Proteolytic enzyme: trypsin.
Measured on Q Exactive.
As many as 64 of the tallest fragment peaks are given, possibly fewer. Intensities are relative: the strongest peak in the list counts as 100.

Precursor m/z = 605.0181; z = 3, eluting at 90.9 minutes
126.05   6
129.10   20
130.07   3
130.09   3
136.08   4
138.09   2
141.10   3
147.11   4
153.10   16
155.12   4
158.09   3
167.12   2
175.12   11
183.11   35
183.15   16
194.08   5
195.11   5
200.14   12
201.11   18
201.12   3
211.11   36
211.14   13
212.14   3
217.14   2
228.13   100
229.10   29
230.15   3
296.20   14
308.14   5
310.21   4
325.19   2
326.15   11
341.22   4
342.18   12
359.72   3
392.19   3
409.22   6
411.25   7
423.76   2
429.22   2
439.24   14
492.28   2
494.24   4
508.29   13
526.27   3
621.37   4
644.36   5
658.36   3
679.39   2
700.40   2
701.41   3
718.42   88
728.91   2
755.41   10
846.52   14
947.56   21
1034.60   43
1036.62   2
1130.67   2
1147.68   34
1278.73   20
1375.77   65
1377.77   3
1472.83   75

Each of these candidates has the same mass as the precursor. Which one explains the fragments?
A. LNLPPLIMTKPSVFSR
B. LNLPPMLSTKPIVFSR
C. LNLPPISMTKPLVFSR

Candidate B: LNLPPMLSTKPIVFSR. Looking at matched b and y ions, we get 8 for A, 16 for B and 14 for C.

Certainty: very high
Assigned peaks: 228.13 b2; 718.42 y6; 1472.83 y13; 1375.77 y12; 1034.60 y9; 211.11 b2-NH3; 183.11 internal LS-H2O; 1147.68 y10; 229.10 internal PM; 947.56 y8; 1278.73 y11; 201.11 internal PM-CO; 183.15 internal LP-CO; 439.24 internal LPPM; 846.52 y7; 508.29 y4; 211.14 internal LP; 200.14 a2; 342.18 internal PML; 326.15 internal PPM; 175.12 y1; 409.22 y3; 195.11 internal PP; 310.21 internal PIV; 621.37 y5; 341.22 b3; 212.14 internal TK-H2O; 392.19 y3-NH3; 359.72 y6++; 526.27 internal PPMLS; 158.09 y1-NH3; 230.15 internal TK; 201.12 internal LS; 679.39 y12-H2O++; 1130.67 y10-NH3; 423.76 y7++; 167.12 internal PP-CO; 429.22 internal PMLS; 325.19 internal NLP